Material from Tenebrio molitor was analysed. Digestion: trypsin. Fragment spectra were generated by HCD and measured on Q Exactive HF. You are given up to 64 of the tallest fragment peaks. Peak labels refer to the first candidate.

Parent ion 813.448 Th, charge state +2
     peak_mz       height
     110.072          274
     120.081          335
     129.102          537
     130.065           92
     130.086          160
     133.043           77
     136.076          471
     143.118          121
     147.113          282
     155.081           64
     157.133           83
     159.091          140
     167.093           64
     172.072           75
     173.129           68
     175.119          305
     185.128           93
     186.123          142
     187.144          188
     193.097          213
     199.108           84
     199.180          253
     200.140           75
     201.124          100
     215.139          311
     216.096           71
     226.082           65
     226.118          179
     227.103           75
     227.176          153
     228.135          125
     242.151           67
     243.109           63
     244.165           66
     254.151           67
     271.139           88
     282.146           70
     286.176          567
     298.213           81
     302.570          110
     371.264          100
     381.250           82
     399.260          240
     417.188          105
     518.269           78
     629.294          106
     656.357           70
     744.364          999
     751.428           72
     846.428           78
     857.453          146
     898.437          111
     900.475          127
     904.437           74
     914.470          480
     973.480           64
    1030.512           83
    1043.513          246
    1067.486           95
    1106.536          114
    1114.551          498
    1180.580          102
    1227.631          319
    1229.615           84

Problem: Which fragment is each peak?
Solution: {"175.119": "y1", "518.269": "y4", "744.364": "y6", "857.453": "y7", "914.470": "y8", "1043.513": "y9", "1114.551": "y10", "1227.631": "y11", "215.139": "b2", "286.176": "b3", "399.260": "b4", "381.250": "b4-H2O", "187.144": "a2", "371.264": "a4", "157.133": "IA-CO internal", "185.128": "IA internal", "199.108": "PE-CO internal", "199.180": "II-CO internal", "227.103": "PE internal", "227.176": "II internal", "243.109": "NQ internal", "298.213": "IAI internal"}

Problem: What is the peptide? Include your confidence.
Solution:
1. TIAIIAEGIPENQTR, confident, 99%